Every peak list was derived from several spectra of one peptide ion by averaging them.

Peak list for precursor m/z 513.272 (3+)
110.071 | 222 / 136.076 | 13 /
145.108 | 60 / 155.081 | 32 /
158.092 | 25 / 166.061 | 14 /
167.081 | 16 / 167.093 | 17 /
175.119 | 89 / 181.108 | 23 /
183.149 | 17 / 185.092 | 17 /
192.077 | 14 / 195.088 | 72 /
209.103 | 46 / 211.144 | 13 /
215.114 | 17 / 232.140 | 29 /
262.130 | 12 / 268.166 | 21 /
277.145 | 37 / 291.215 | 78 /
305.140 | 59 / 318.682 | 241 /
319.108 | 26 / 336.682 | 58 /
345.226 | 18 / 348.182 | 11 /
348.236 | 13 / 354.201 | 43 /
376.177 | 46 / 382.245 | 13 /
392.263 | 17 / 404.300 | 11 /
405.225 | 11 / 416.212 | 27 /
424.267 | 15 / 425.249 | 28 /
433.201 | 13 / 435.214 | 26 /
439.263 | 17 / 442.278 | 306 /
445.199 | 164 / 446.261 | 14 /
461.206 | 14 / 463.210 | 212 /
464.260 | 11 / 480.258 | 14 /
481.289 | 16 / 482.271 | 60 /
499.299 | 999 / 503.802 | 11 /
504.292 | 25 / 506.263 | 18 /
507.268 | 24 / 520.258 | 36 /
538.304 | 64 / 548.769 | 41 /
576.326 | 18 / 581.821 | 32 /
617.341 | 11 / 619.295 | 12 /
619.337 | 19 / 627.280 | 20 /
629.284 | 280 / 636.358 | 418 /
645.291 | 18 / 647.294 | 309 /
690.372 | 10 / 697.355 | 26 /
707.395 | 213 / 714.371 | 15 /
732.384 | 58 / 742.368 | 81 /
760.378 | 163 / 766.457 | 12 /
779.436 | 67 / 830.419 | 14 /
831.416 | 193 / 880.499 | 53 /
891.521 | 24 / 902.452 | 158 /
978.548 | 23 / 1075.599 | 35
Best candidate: (itraq4)-C(cam)ASPSLAAHGPLGR
Assignment confidence: confident, 99%
Modified residues: an iTRAQ 4-plex tag on the N-terminus and carbamidomethylation on C1
Theoretical neutral mass: 1536.7953 Da
Intensity explained: 88%
Bond coverage: 13 of 13
Marked peaks: 110.07 = imm. H | 145.11 = intact tag | 155.08 = internal GP | 158.09 = y1-NH3 | 167.08 = internal SP-H2O | 167.09 = internal HG-CO | 175.12 = y1 | 181.11 = internal AH-CO | 183.15 = internal PL-CO | 185.09 = internal SP | 195.09 = internal HG | 209.10 = internal AH | 211.14 = internal PL | 215.11 = y2-NH3 | 232.14 = y2 | 268.17 = internal GPL | 277.15 = a1 | 305.14 = b1 | 318.68 = y6²⁺ | 345.23 = y3 | 348.18 = a2 | 354.20 = y7²⁺ | 376.18 = b2 | 405.23 = internal HGPL | 424.27 = y4-H2O | 425.25 = y4-NH3 | 435.21 = a3 | 442.28 = y4 | 445.20 = b3-H2O | 446.26 = y9²⁺ | 463.21 = b3 | 482.27 = y5-NH3 | 499.30 = y5 | 507.27 = precursor-H2O³⁺ | 520.26 = b9²⁺ | 538.30 = y11²⁺ | 548.77 = b10²⁺ | 581.82 = y12²⁺ | 617.34 = y13²⁺ | 619.30 = a5 | 619.34 = y6-NH3 | 629.28 = b5-H2O | 636.36 = y6 | 647.29 = b5 | 690.37 = y7-NH3 | 707.40 = y7 | 732.38 = a6 | 742.37 = b6-H2O | 760.38 = b6 | 831.42 = b7 | 891.52 = y9 | 902.45 = b8 | 978.55 = y10 | 1075.60 = y11

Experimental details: The sample was sourced from Plasmodium falciparum. Fragmentation type: HCD.